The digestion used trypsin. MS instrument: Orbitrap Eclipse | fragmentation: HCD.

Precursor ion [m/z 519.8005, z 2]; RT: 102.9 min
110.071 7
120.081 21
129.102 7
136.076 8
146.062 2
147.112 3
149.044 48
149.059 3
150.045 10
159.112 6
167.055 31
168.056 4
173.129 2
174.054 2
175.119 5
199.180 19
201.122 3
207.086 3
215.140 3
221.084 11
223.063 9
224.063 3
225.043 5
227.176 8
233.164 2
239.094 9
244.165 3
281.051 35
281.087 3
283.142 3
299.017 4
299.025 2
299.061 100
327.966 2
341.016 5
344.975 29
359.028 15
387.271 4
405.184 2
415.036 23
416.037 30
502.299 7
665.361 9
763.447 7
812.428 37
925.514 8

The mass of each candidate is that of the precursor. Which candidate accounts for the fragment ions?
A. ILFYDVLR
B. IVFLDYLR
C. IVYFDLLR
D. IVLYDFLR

Answer: A
How many b and y ions does each candidate match? 7 for A, 2 for B, 2 for C and 2 for D.

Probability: 99%
Interpreted peaks: 812.428 y6, 120.081 Imm-F, 199.180 a2, 665.361 y5, 925.514 y7, 227.176 b2, 136.076 Imm-Y, 502.299 y4, 175.119 y1, 387.271 y3